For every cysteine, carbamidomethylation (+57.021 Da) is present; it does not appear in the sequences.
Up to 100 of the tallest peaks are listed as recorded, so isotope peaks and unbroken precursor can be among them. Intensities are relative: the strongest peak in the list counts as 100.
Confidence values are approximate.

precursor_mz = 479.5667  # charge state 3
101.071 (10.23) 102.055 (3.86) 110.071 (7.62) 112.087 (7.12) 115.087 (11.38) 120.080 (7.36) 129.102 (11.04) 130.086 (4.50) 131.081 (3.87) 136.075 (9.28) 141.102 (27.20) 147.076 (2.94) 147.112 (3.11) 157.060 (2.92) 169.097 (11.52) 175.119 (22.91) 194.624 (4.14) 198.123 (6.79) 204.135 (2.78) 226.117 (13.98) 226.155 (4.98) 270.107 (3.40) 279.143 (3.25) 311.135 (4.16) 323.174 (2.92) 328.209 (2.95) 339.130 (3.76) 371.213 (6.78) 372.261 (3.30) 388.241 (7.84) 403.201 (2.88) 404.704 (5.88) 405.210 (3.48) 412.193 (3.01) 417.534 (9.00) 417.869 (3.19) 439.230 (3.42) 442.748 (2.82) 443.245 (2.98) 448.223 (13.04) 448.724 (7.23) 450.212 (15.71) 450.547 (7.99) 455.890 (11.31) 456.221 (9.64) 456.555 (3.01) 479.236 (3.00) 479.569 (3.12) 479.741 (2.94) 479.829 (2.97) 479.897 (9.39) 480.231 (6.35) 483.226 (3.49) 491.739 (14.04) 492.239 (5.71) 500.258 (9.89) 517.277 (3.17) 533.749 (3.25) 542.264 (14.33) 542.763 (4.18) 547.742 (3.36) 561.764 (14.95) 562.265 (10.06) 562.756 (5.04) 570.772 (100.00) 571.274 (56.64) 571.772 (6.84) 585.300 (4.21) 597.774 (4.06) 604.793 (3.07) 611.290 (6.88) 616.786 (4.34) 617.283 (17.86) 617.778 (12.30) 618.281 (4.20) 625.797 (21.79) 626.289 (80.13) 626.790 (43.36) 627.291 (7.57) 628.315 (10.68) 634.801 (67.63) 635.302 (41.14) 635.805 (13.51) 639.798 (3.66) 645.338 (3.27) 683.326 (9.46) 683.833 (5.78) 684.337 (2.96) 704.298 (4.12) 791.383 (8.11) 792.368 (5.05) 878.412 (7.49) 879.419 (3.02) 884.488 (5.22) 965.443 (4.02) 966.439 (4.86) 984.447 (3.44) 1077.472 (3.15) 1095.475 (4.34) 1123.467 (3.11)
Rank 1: APQGTSSYQEGRR, 99%
PTMs: none; Formula: C58H93N21O22
Labelled peaks:
mz,ion
570.772,y10++
626.289,y11-NH3++
634.801,y11++
571.274,y10++ 13C
626.790,y11-NH3++ 13C
635.302,y11++ 13C
141.102,a2
175.119,y1
625.797,y11-H2O++
561.764,y10-H2O++
491.739,y8++
226.117,int. PQ
635.805,y11++ 13C2
448.223,y7++
169.097,b2
455.890,y12+++
628.315,y5-NH3
101.071,imm. Q
562.265,y10-H2O++ 13C
500.258,y4-NH3
456.221,y12+++ 13C
683.326,y12++
136.075,imm. Y
791.383,y6-NH3
388.241,y3
627.291,y11-NH3++ 13C2
878.412,y7-NH3
448.724,y7++ 13C
112.087,imm. R-NH3
571.772,y10++ 13C2
198.123,int. PQ-CO
371.213,y3-NH3
404.704,y6++
683.833,y12++ 13C
492.239,y8++ 13C
966.439,y8-NH3 13C
194.624,y3++
965.443,y8-NH3
102.055,imm. E
483.226,y8-NH3++
405.210,y6++ 13C
645.338,y5
279.143,b3-H2O
533.749,y9-NH3++
517.277,y4
479.569,p+++
879.419,y7-NH3 13C
456.555,y12+++ 13C2
684.337,y12++ 13C2
323.174,y5++

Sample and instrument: Sample conditions: run type: standard. Fragmentation | HCD. No biological sample was used; the peptides were synthesised.